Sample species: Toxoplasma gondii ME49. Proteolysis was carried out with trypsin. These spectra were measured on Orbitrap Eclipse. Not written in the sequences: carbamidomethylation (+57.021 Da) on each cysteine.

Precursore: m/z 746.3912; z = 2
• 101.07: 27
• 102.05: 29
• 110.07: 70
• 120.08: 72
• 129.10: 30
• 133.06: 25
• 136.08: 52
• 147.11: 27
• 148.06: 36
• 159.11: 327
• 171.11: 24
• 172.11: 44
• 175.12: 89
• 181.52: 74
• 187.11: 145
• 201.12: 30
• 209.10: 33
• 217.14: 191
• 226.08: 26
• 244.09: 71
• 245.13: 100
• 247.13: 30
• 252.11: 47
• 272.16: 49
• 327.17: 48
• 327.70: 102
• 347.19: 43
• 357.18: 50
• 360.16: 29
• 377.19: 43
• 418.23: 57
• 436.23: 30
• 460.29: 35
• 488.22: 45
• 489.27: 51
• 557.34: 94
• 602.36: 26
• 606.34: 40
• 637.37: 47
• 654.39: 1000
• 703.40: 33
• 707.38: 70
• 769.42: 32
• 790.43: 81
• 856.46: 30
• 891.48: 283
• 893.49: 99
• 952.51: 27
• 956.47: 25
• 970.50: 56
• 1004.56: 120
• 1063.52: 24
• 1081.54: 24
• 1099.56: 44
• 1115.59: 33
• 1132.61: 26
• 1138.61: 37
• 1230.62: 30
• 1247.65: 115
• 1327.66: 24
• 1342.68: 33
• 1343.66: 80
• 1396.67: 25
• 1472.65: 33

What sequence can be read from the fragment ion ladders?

Precursor m/z 746.3912, charge 2+, neutral mass 1490.768 Da.

For the y series, read from the C-terminus and start from water plus a proton (19.018):
y1 147.11: +128.09 = K
y3 347.19: +200.08 = a gap consistent with A + E
y4 418.23: +71.04 = A
y5 489.27: +71.04 = A
y6 602.36: +113.09 = L/I
y7 703.40: +101.04 = T
y8 790.43: +87.03 = S
y9 891.48: +101.05 = T
y10 1004.56: +113.08 = L/I
y11 1132.61: +128.05 = Q
y12 1247.65: +115.04 = D
Gap from the last y ion to MH+: 244.13 = a gap consistent with F + P, or L/I + M

In the b series, reading runs from the N-terminus and begins at a proton (1.007):
b2 245.13: +244.12 = a gap consistent with F + P, or L/I + M
b3 360.16: +115.03 = D
b4 488.22: +128.06 = Q

These steps get as far as <gap 244.12>DQLTSTLAA<gap 200.08>K, leaving the gaps open. Read L as L or I.

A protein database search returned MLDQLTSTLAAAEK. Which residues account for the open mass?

Gap 244.12 -> ML (244.125)
Gap 200.08 -> AE (200.080)
Its calculated mass is 1490.765 Da, and the precursor gives 1490.768.

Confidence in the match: 99%
Assignments: {"y1 +K": 147.11, "y3 +AE": 347.19, "y4 +A": 418.23, "y5 +A": 489.27, "y6 +L": 602.36, "y7 +T": 703.40, "y8 +S": 790.43, "y9 +T": 891.48, "y10 +L": 1004.56, "y11 +Q": 1132.61, "y12 +D": 1247.65, "b2 +ML": 245.13, "b3 +D": 360.16, "b4 +Q": 488.22, "y1-H2O": 129.10, "y11-NH3": 1115.59, "y12-NH3": 1230.62, "b13-H2O": 1327.66, "a2": 217.14, "int. LDQ": 357.18, "Q immonium": 101.07, "E immonium": 102.05}
Probably co-isolated: SVTGLLAHNPFQNSDPPTALR, charge 3, m/z 745.72; its peaks: y1 175.12, b2 187.11, y4 460.29, y5 557.34, y6 654.39, y7 769.42, b9 893.49, y9 970.50